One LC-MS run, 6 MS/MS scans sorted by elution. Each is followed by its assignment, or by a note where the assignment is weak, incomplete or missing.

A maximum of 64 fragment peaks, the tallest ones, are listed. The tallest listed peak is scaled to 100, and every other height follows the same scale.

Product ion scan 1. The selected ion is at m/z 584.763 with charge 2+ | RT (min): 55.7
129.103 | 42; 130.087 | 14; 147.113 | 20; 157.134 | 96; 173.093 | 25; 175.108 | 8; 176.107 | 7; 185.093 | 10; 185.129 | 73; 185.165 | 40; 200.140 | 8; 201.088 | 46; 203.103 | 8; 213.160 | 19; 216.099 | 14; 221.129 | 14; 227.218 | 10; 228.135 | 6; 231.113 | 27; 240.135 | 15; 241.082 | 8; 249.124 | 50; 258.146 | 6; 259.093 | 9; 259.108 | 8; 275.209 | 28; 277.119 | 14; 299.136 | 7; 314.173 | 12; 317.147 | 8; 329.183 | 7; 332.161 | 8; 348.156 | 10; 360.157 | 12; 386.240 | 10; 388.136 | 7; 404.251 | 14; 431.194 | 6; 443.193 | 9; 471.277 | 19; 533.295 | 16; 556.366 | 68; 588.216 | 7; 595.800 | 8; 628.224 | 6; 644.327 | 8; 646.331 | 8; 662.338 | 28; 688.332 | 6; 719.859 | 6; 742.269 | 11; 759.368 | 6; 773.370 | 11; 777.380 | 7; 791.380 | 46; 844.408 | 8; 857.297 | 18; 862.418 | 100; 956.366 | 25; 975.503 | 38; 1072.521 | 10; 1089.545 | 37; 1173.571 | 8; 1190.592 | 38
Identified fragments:
129.103 → y1-H2O
185.165 → a2
956.366 → y9
147.113 → y1
213.160 → b2
857.297 → y8
130.087 → y1-NH3
742.269 → y7
628.224 → y6
Putative IDs:
  LVVDNGSGMC[+45.9877]K | good

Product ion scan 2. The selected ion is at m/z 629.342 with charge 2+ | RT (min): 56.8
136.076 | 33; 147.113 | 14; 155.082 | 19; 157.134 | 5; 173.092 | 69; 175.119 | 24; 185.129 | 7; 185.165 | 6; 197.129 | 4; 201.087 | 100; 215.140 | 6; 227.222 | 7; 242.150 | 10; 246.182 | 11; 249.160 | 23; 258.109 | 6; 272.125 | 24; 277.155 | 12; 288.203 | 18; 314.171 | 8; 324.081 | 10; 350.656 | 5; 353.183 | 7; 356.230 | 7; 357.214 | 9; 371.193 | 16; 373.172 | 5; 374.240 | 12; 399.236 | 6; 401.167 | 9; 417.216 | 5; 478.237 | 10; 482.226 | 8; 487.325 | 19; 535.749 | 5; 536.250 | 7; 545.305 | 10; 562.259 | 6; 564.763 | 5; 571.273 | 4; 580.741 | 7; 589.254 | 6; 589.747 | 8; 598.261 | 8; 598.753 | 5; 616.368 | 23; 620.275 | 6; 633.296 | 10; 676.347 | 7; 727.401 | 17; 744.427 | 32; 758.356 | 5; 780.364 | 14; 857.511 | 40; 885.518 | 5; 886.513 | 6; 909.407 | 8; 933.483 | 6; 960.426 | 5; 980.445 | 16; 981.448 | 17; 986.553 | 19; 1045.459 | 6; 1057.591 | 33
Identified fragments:
201.087 → b2
173.092 → a2
857.511 → y7
1057.591 → y9
744.427 → y6
272.125 → b3
616.368 → y5
986.553 → y8
487.325 → y4
727.401 → y6-NH3
371.193 → internal Q[Deamidated]LQ
147.113 → y1
374.240 → y3
246.182 → y2
242.150 → internal LQ
401.167 → b4
357.214 → y3-NH3
314.171 → internal AQ[Deamidated]L
356.230 → y3-H2O
258.109 → internal QE
373.172 → a4
Putative IDs:
  AEAQ[Deamidated]LQELQVK | firm
Intensity explained: 55%
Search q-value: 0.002
Stretches of unproven order: A1-E2

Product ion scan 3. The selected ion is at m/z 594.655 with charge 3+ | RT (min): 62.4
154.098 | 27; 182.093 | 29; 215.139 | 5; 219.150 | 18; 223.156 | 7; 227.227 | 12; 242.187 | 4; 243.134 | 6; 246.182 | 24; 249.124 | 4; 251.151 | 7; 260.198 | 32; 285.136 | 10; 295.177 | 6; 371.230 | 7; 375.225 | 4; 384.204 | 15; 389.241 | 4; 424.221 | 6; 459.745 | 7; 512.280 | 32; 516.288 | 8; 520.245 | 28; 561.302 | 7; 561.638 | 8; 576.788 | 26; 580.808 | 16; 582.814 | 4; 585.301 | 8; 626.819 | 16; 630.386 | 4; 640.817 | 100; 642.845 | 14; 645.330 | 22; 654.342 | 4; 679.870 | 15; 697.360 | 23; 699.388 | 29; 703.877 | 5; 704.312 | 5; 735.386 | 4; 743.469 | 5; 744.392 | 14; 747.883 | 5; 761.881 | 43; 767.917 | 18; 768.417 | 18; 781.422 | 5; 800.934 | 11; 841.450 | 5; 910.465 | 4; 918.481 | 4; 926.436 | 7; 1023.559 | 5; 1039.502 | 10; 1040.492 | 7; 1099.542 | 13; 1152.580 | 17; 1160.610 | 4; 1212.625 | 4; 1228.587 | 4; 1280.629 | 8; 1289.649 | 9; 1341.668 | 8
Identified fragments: -
Putative IDs: unknown

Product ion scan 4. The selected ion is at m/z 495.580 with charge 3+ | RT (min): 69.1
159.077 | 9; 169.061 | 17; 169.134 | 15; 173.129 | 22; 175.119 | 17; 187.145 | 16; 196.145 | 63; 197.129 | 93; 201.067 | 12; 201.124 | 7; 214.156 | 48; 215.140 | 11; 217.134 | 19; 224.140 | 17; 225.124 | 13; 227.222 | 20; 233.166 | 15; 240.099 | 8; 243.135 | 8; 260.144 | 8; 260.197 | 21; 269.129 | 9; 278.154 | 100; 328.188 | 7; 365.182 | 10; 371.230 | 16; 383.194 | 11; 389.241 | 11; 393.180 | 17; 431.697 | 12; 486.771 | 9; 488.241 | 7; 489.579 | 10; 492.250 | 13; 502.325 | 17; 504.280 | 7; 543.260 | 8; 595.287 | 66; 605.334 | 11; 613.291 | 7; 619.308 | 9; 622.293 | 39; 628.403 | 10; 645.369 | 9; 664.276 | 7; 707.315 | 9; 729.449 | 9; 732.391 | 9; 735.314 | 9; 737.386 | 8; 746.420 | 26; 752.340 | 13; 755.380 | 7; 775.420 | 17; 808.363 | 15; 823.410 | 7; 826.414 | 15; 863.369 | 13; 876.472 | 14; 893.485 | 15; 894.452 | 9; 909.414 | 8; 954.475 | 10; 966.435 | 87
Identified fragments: -
Putative IDs: no confident match

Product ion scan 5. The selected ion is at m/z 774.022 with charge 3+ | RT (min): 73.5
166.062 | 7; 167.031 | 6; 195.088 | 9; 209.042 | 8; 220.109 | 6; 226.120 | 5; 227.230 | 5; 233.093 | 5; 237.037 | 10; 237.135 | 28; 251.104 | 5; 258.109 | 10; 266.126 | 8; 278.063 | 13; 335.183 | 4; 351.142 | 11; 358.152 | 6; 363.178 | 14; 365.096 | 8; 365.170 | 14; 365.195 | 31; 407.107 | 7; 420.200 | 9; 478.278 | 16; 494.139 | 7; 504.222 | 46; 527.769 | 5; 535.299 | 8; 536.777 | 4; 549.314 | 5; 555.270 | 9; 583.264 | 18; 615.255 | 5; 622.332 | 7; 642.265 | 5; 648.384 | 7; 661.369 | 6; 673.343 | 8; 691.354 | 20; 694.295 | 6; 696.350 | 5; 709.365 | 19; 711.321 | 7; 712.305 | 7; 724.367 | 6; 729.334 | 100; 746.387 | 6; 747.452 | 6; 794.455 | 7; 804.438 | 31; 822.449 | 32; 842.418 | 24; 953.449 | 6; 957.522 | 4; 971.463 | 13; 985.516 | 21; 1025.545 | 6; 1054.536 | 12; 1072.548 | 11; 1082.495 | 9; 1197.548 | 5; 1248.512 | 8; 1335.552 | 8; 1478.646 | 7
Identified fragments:
729.334 → y6
504.222 → y4
822.449 → b8
804.438 → b8-H2O
365.195 → b3
237.135 → b2
842.418 → y7
985.516 → b9
691.354 → b7-H2O
709.365 → b7
583.264 → internal PQHGY
478.278 → b4
363.178 → internal PQH
365.170 → y6^2+
278.063 → internal C[+45.9877]Q
971.463 → y8
1054.536 → b10-H2O
1072.548 → b10
258.109 → internal QE
237.037 → internal SC[+45.9877]
1082.495 → y9-NH3
195.088 → internal HG
420.200 → internal PQHG
1335.552 → y11
266.126 → internal HQ
209.042 → internal SC[+45.9877]-CO
365.096 → internal SC[+45.9877]Q
535.299 → b5
1248.512 → y10
1478.646 → b13
794.455 → a8
407.107 → internal C[+45.9877]QE
494.139 → internal SC[+45.9877]QE
712.305 → y6-NH3
622.332 → b6
358.152 → internal HGY
953.449 → y8-H2O
615.255 → y5-NH3
251.104 → internal YS
226.120 → internal PQ
233.093 → internal YS-H2O
527.769 → b10-H2O^2+
536.777 → b10^2+
957.522 → a9
Putative IDs:
  VHQIGSSLYSC[+45.9877]QELPQHGYQ | good

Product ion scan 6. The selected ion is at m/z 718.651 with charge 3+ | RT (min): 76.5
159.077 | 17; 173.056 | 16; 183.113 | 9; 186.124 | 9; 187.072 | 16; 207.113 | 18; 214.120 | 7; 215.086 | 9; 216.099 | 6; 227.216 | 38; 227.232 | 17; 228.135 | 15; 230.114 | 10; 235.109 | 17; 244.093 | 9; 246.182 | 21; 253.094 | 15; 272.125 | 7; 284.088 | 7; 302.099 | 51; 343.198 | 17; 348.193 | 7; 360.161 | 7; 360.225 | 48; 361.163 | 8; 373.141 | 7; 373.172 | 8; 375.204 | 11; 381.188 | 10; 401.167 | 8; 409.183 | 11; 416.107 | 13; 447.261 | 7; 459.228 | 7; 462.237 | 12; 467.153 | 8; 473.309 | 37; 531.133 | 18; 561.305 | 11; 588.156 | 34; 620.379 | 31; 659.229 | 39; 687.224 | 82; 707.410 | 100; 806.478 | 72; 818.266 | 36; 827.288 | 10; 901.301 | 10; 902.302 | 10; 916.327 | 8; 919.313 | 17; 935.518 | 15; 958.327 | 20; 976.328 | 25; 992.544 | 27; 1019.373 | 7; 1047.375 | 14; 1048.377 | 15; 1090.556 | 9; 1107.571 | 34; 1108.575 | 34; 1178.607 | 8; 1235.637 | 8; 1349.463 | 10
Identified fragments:
707.410 → y6
687.224 → b6
806.478 → y7
302.099 → internal N[+0.9840]GE
360.225 → y3
659.229 → a6
473.309 → y4
818.266 → b7
588.156 → b5
1108.575 → y10 M+1
1107.571 → y10
620.379 → y5
992.544 → y9
976.328 → b9
246.182 → y2
958.327 → b9-H2O
207.113 → internal SF-CO
531.133 → b4
919.313 → b8
343.198 → y3-NH3
235.109 → internal SF
159.077 → internal TG
173.056 → internal DG
187.072 → internal AN[+0.9840]
935.518 → y8
1048.377 → b10 M+1
253.094 → internal HD
228.135 → internal IN
1047.375 → b10
416.107 → b3
462.237 → internal SFIN
375.204 → internal FIN
409.183 → internal HDGV
230.114 → internal TGA
902.302 → b8-H2O M+1
901.301 → b8-H2O
244.093 → internal GAN[+0.9840]
186.124 → internal NV-CO
401.167 → internal N[+0.9840]GEV
1235.637 → y12
1178.607 → y11
373.172 → internal GEVS
348.193 → internal SFI
214.120 → internal NV
1019.373 → a10
284.088 → internal N[+0.9840]GE-H2O
447.261 → internal VSFI
272.125 → internal DGV
Putative IDs:
  C[+45.9877]EHDGVMTGAN[+0.9840]GEVSFINVK | good

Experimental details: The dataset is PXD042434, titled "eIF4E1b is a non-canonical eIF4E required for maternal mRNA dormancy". Taxonomy: Danio rerio. Peptides were generated by digestion with trypsin. Ion dissociation was performed by HCD.